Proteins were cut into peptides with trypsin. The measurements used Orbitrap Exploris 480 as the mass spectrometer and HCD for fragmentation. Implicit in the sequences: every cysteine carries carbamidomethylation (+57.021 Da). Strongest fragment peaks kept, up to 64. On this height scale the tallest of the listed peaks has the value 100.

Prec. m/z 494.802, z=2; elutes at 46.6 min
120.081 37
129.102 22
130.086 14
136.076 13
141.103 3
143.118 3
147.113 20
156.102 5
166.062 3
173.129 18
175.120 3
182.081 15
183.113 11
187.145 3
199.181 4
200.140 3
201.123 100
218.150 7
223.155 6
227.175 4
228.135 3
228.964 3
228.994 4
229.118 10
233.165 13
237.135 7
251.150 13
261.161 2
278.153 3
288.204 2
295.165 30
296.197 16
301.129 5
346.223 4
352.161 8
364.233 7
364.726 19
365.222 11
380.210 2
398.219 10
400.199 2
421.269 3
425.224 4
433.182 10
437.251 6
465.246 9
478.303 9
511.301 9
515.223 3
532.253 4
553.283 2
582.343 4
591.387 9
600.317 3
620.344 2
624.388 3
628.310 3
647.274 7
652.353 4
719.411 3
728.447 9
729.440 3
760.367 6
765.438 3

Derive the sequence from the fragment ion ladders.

With m/z 494.802 and charge 2+, the precursor has a neutral mass of 987.589 Da.

y ions read from the C-terminal end; the starting point is water plus a proton (19.018):
y1 147.113: +128.095 = K
y2 218.150: +71.037 = A
y3 365.222: +147.072 = F
y4 478.303: +113.081 = L/I
y5 591.387: +113.084 = L/I
y6 728.447: +137.060 = H
From the last y ion to the intact peptide (MH+): 260.15 = a gap that may be F + L/I (this step gives no order)

b ions, from the N-terminus, starting at a proton (1.007):
b2 261.161: +260.154 = a gap that may be F + L/I (this step gives no order)
b3 398.219: +137.058 = H
b4 511.301: +113.082 = L/I
b5 624.388: +113.087 = L/I
Remainder from the last b ion to MH+ minus water: 346.20 = unidentified residues

Putting the steps together: <260.154>HLLFAK. This is not a full sequence. Read L as L or I.

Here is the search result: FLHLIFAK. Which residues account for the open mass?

260.154 Da is FL, whose residues add up to 260.152.
Peptide mass: 987.591 Da (calculated).

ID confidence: 0.99
Peak assignments:
y1 +K 147.113
y2 +A 218.150
y3 +F 365.222
y4 +I 478.303
y5 +L 591.387
y5^2 296.197
y6 +H 728.447
y6^2 364.726
y7^2 +L 421.269
b2 +FL 261.161
b3 +H 398.219
b4 +L 511.301
b5 +I 624.388
y1-H2O 129.102
y1-NH3 130.086
y2-H2O 200.140
y2-NH3 201.123
b3-H2O 380.210
a2 233.165
internal-LI-CO 199.181
internal-LH-CO 223.155
internal-LI 227.175
internal-LH 251.150
internal-LHL 364.233
Imm-F 120.081